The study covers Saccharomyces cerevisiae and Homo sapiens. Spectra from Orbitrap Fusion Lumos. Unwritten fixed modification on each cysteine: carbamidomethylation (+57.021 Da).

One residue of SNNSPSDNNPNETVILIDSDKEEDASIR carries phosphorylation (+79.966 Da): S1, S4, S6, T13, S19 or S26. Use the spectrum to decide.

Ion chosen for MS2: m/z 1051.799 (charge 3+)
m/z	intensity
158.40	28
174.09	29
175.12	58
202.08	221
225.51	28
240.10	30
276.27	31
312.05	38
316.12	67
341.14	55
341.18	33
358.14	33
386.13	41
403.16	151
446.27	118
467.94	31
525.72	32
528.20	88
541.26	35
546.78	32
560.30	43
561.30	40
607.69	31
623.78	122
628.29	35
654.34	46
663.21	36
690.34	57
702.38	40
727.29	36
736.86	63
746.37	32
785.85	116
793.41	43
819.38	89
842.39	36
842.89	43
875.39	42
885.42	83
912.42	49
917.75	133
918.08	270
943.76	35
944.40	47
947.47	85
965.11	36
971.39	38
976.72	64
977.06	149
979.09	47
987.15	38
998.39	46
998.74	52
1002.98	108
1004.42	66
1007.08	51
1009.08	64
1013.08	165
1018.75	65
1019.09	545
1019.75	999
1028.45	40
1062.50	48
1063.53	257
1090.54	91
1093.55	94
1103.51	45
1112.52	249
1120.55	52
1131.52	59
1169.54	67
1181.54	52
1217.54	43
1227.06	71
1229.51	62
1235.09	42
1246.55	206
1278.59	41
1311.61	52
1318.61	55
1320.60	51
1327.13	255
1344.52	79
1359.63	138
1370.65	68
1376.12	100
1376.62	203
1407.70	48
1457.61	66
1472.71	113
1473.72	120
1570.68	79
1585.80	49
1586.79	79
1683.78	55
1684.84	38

The observation of y13++ at 785.85, y11+ at 1344.52 and y13+ at 1570.68 is consistent with S19 and inconsistent with T13. There is a fit between y4+ at 446.27, y7+ at 819.38 and y8+ at 947.47 and S19, and none between y4+ at 446.27, y7+ at 819.38 and y8+ at 947.47 and S26. Placement on S19 fits y13++ at 785.85, y19++ at 1112.52 and y11+ at 1344.52; placement on S6 does not. Localized to S19: SNNSPSDNNPNETVILIDS[Phospho]DKEEDASIR.

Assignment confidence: 0.99
What each peak is:
mz,ion
174.09,a2+
175.12,y1+
202.08,b2+
316.12,b3+
341.14,internal PNE
386.13,b4-NH3+
403.16,b4+
446.27,y4+
528.20,internal PSDNN
541.26,internal PNETV
561.30,y5+
623.78,y11-H3PO4++
654.34,internal PNETVI
690.34,y6+
736.86,y13-H3PO4++
785.85,y13++
793.41,y14-H3PO4++
819.38,y7+
842.39,y14++
842.89,y14++ isotope
947.47,y8+
1062.50,y9+
1063.53,y19-H3PO4++
1103.51,y19-H2O++
1112.52,y19++
1120.55,y20-H3PO4++
1131.52,y10-H3PO4+
1169.54,y20++
1217.54,y21-H2O++
1229.51,y10+
1235.09,y22-H3PO4++
1246.55,y11-H3PO4+
1327.13,y24-H3PO4++
1344.52,y11+
1359.63,y12-H3PO4+
1370.65,y25-H3PO4++
1376.12,y24++
1376.62,y24++ isotope
1457.61,y12+
1472.71,y13-H3PO4+
1473.72,y13-H3PO4+ isotope
1570.68,y13+
1585.80,y14-H3PO4+
1586.79,y14-H3PO4+ isotope
1683.78,y14+